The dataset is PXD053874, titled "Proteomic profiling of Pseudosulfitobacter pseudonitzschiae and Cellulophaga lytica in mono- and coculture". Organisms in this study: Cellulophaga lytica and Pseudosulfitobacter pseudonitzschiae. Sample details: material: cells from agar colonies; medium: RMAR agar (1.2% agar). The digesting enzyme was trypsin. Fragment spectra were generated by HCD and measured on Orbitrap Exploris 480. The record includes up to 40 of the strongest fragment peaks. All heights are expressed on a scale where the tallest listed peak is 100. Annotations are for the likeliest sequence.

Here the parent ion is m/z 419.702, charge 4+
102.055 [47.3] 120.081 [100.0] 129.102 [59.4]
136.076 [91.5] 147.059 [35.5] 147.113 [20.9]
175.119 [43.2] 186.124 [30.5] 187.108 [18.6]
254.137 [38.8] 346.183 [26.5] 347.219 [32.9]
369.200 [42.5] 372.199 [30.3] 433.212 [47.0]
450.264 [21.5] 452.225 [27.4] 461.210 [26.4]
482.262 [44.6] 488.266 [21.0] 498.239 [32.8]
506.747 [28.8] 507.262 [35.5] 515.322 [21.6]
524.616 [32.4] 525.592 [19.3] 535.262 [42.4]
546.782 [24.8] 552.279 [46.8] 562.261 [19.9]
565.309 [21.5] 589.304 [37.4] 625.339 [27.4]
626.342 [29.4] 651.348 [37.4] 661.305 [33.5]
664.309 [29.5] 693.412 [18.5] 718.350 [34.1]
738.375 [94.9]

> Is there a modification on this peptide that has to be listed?
No, none to report.

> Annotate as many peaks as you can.
  175.12 y(1)
  346.18 y(3)
  461.21 y(4)
  589.30 y(5)
  718.35 y(6)
  433.21 y(7)²⁺
  506.75 y(8)²⁺
  372.20 b(4)
  535.26 b(5)
  664.31 b(6)
  562.26 y(9)-H2O²⁺
  552.28 internal FFEK
  102.06 Imm-E
  120.08 Imm-F
  136.08 Imm-Y

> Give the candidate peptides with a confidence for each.
ARSGYEFFEKDGNR
Reliability: 0.99